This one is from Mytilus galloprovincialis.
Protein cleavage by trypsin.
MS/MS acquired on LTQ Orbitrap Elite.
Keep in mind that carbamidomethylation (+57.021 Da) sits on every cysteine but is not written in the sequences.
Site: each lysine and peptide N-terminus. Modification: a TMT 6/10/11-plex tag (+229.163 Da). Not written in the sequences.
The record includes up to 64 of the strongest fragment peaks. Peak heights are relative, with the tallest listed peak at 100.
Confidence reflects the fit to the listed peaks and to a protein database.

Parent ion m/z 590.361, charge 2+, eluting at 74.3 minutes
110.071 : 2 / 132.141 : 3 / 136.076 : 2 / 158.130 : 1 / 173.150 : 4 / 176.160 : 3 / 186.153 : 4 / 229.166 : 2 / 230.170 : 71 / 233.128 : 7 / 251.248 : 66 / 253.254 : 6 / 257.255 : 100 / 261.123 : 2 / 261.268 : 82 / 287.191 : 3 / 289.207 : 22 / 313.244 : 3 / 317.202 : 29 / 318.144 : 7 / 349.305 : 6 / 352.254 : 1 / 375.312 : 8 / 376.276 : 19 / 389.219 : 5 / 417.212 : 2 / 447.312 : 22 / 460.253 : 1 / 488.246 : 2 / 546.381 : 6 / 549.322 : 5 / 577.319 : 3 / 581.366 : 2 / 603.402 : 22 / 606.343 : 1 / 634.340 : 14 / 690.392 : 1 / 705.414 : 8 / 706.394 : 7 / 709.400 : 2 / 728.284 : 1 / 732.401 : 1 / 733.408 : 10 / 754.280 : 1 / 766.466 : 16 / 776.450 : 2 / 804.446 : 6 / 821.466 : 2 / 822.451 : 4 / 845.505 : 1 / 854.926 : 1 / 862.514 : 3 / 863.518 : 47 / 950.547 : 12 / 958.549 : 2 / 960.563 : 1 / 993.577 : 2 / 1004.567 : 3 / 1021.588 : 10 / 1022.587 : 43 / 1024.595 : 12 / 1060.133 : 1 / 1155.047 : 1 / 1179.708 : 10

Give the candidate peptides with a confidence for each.
SPYGVAK
Estimated confidence: firm

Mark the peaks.
cleaved tag 230.170
y6 863.518
b1 317.202
y2 447.312
a1 289.207
y4 603.402
y1 376.276
y5 766.466
b4 634.340
p 1179.708
b5 733.408
a5 705.414
PYG internal 318.144
y3 546.381
b6 804.446
a3 549.322
b3 577.319
imm(Y) 136.076
PYGV internal 417.212
PYGVA internal 488.246
a6 776.450
a4 606.343

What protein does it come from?
GDP-mannose 4,6 dehydratase (MGAL_10B025326, A0A8B6F978), residues 163 to 169.